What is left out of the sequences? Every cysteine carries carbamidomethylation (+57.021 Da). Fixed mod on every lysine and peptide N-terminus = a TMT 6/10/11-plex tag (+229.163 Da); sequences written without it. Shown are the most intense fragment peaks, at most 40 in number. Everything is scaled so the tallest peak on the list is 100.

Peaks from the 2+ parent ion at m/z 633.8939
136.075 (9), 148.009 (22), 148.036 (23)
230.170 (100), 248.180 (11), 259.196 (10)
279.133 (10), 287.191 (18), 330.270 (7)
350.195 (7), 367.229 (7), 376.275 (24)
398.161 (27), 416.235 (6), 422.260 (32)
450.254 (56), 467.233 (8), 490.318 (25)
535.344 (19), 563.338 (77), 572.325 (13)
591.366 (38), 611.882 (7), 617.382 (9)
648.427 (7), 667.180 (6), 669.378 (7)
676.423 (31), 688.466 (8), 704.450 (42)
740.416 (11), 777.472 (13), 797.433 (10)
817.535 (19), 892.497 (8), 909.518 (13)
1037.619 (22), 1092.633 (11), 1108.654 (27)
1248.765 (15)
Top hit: GYIITNK
Probability correct: 0.99
Mods: only the fixed ones | Formula: C53[13C]8H101N11[15N]2O15 | Monoisotopic mass: 1265.7749 Da | Mass error: -1.3 ppm | Share of listed intensity explained: 64% | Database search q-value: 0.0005 | Observed mass: 1265.773 Da
Fragment annotation: imm Y = 136.075, cleaved tag = 230.170, a1 = 259.196, b1 = 287.191, y1 = 376.275, a2 = 422.260, b2 = 450.254, y2 = 490.318, a3 = 535.344, b3 = 563.338, y3 = 591.366, a4 = 648.427, b4 = 676.423, y4 = 704.450, b5 = 777.472, y5 = 817.535

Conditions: The protease used was trypsin. The mass spectrometer used for acquisition was Orbitrap Fusion Lumos.